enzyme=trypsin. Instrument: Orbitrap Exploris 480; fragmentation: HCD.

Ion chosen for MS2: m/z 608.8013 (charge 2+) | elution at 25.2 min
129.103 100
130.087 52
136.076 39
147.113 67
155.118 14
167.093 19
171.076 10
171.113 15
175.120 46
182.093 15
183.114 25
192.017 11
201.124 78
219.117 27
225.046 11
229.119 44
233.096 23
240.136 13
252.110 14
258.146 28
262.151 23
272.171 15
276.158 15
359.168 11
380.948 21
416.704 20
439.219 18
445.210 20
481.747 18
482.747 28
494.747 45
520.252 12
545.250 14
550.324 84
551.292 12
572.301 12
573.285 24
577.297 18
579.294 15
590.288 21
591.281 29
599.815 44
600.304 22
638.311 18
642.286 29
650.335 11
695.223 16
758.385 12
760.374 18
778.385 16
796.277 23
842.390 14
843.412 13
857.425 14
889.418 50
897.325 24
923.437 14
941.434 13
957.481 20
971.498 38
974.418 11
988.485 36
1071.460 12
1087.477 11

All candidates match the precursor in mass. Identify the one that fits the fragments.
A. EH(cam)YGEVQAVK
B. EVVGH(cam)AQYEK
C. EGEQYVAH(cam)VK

B fits best. Matching the b and y ions to the spectrum gives 1 for A, 14 for B and 1 for C.

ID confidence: 90%
Peak identities: {"147.113": "y1 +K", "276.158": "y2 +E", "439.219": "y3 +Y", "638.311": "y5 +AQ", "416.704": "y6(2+) +H(cam)", "889.418": "y7 +G", "445.210": "y7(2+)", "988.485": "y8 +V", "494.747": "y8(2+)", "229.119": "b2 +EV", "579.294": "b5 +VGH(cam)", "650.335": "b6 +A", "778.385": "b7 +Q", "941.434": "b8 +Y", "129.103": "y1-18", "130.087": "y1-17", "258.146": "y2-18", "760.374": "b7-18", "923.437": "b8-18", "201.124": "a2", "551.292": "a5", "136.076": "imm Y"}